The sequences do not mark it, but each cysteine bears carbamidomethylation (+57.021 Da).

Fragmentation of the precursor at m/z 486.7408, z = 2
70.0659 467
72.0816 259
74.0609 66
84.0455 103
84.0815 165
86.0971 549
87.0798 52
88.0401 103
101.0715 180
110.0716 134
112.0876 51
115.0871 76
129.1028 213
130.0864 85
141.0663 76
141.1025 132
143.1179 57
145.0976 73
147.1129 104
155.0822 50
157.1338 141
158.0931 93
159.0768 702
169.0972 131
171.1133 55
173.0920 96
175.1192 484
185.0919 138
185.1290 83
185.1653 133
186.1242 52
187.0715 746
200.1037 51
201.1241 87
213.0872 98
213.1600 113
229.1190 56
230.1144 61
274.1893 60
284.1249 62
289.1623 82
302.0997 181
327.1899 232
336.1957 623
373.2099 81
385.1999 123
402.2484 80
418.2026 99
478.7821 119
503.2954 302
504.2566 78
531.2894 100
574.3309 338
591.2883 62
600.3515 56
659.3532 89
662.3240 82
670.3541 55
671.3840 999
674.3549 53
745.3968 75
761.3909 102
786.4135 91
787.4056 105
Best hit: DADPATQVR (99%)
Modifications: none; Formula: C39H65N13O16; Matched intensity: 67%; Backbone bonds with an ion: 7 of 8; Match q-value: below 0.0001; From protein: VWFA domain-containing protein (FRAAL5146, Q0RFF8); Protein's organism: Frankia alni; Residues whose order the peaks leave open: D1-A2
Peaks accounted for:
175.1192	y1
274.1893	y2
402.2484	y3
503.2954	y4
574.3309	y5
671.3840	y6
336.1957	y6^2
786.4135	y7
187.0715	b2
302.0997	b3
158.0931	y1-NH3
327.1899	y6-H2O^2
385.1999	y7-NH3^2
88.0401	a1
159.0768	a2
141.1025	internal PA-CO
145.0976	internal AT-CO
155.0822	internal AT-H2O
169.0972	internal PA
173.0920	internal AT
185.0919	internal DP-CO
213.0872	internal DP
230.1144	internal TQ
284.1249	internal ADP
70.0659	imm(P)
72.0816	imm(V)
74.0609	imm(T)
84.0455	imm(Q-NH3)
101.0715	imm(Q)
112.0876	imm(R-NH3)
Probable co-eluting peptide: VLVASTNNR, 2+, precursor 487.28. Ions: b2 213.1600, y2 289.1623, y4 504.2566, y5 591.2883, y6 662.3240, y7 761.3909

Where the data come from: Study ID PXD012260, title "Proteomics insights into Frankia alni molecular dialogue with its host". The sample was prepared from Frankia alni ACN14a. The sample: strain: ACN14a. Digestion: trypsin. These spectra were measured on Q Exactive.